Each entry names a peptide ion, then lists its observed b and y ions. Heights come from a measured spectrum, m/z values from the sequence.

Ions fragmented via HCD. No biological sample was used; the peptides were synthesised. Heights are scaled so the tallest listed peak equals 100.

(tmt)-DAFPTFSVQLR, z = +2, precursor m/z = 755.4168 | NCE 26
BEGIN PEAKS
563.3027 / 100.0 b3
947.5309 / 89.0 y8
345.1971 / 40.0 b1
416.2343 / 40.0 b2
1094.5720 / 35.0 b8
1165.6365 / 33.0 y10
175.1190 / 27.0 y1
1222.6306 / 14.0 b9
1335.7146 / 14.0 b10
995.5035 / 9.0 b7
908.4716 / 8.0 b6
602.3621 / 6.0 y5
660.3555 / 6.0 b4
761.4031 / 6.0 b5
850.4781 / 5.0 y7
547.8033 / 4.0 y9++
749.4304 / 4.0 y6
288.2030 / 3.0 y2
515.3300 / 3.0 y4
END PEAKS

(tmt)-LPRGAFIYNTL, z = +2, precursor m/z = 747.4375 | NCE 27
BEGIN PEAKS
681.8902 / 100.0 b10++
631.3664 / 58.0 b9++
343.2543 / 34.0 b1
574.3449 / 21.0 b8++
233.1496 / 18.0 y2
1151.6207 / 18.0 y10
984.6192 / 11.0 b7
1147.6825 / 9.0 b8
492.8132 / 8.0 b7++
1261.7255 / 7.0 b9
347.1925 / 6.0 y3
510.2558 / 4.0 y4
596.4081 / 4.0 b3
436.2712 / 3.0 b6++
871.5352 / 3.0 b6
724.4667 / 2.0 b5
576.3140 / 1.0 y10++
623.3399 / 1.0 y5
END PEAKS

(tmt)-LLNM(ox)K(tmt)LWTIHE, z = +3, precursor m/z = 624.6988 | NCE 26
BEGIN PEAKS
794.4885 / 100.0 b9++
285.1194 / 72.0 y2
737.9465 / 47.0 b8++
687.4226 / 22.0 b7++
594.3829 / 21.0 b6++
398.2034 / 9.0 y3
499.2511 / 8.0 y4
537.8409 / 7.0 b5++
685.3304 / 3.0 y5
148.0604 / 2.0 y1
343.2543 / 2.0 b1
765.4210 / 2.0 y10++
798.4145 / 2.0 y6
863.0179 / 2.0 b10++
END PEAKS